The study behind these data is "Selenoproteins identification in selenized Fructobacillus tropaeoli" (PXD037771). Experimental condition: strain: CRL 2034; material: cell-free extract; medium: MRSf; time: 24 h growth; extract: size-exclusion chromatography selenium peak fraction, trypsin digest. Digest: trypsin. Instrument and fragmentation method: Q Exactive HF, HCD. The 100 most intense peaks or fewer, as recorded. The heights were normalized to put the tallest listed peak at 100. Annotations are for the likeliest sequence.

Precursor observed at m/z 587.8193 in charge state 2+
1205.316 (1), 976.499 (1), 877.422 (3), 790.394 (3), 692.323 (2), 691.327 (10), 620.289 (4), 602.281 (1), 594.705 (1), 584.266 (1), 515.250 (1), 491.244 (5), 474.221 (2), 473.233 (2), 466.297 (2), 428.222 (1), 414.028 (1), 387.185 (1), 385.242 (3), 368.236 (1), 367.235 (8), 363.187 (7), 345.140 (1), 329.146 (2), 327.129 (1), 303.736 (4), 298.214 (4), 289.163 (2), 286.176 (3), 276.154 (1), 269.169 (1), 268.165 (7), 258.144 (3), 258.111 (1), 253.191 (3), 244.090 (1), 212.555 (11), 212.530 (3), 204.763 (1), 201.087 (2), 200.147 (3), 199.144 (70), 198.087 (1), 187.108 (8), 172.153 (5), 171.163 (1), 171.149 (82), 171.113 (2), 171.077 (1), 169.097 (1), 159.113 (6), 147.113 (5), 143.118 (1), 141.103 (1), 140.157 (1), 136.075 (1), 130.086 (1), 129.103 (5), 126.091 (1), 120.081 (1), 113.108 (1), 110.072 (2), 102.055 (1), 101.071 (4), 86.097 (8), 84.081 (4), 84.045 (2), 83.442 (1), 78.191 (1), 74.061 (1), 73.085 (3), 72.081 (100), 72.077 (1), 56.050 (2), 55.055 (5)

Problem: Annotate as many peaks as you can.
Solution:
- 72.081: imm V
- 73.085: imm V M+1
- 84.045: imm E-H2O
- 84.081: imm K-NH3
- 101.071: imm Q
- 102.055: imm E
- 129.103: y1-H2O+
- 130.086: y1-NH3+
- 143.118: int VA-CO
- 147.113: y1+
- 159.113: int VS-CO
- 169.097: int VS-H2O
- 171.113: int VA
- 171.149: a2+
- 172.153: a2+ M+1
- 187.108: int VS
- 199.144: b2+
- 200.147: b2+ M+1
- 201.087: int AE
- 258.144: y2-H2O+
- 268.165: int VVS-H2O
- 269.169: int VVS-H2O M+1
- 276.154: y2+
- 286.176: int VVS
- 298.214: b3+
- 327.129: int EQS-H2O
- 329.146: int AEQ
- 345.140: int EQS
- 363.187: y3+
- 367.235: b4-H2O+
- 368.236: b4-H2O+ M+1
- 385.242: b4+
- 387.185: y7-NH3++
- 466.297: b5-H2O+
- 473.233: y4-H2O+
- 474.221: y4-NH3+
- 491.244: y4+
- 602.281: y5-H2O+
- 620.289: y5+
- 691.327: y6+
- 790.394: y7+
- 877.422: y8+
- 976.499: y9+

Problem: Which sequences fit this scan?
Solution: VVVSVAEQSEK [0.99]